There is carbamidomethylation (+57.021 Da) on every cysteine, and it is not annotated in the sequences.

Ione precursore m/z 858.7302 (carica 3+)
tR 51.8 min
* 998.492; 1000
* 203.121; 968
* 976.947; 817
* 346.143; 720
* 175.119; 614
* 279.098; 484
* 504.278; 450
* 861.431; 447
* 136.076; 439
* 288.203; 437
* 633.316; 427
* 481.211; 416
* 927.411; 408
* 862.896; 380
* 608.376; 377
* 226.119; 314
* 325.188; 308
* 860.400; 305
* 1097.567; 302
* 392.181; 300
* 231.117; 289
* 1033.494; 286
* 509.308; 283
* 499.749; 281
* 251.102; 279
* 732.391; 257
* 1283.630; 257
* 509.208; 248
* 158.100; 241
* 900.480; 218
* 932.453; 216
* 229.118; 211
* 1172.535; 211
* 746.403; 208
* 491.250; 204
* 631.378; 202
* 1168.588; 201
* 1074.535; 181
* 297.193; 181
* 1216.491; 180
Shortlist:
* MVDYIVEYDYDAVHDDELTIR [very high]
PTMs: none | Precursor mass error: +2.2 ppm | Share of listed intensity explained: 76% | Bonds covered: 15 of 20 | Source protein: CD2-associated protein (CD2AP, Q9Y5K6) | Protein positions: 1-21 | Order not shown by the fragments: M1-V2, Y8-Y10, E17-T19
Peak annotations:
- y1 +R, 175.119
- y2 +I, 288.203
- y5 +ELT, 631.378
- y6 +D, 746.403
- y7 +D, 861.431
- y8 +H, 998.492
- y8^2, 499.749
- y9 +V, 1097.567
- y10 +A, 1168.588
- y11 +D, 1283.630
- y14^2 +YDY, 862.896
- y15^2 +E, 927.411
- y16^2 +V, 976.947
- y17^2 +I, 1033.494
- y19^2 +DY, 1172.535
- b2 +MV, 231.117
- b3 +D, 346.143
- b4 +Y, 509.208
- y11-18^2, 633.316
- a2, 203.121
- a4, 481.211
- internal VE, 229.118
- internal DY-28, 251.102
- internal DY, 279.098
- internal DYI, 392.181
- internal VDYI, 491.250
- imm(Y), 136.076

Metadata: Organism(s): Homo sapiens. Proteolytic enzyme: trypsin. Fragmentation was carried out by HCD.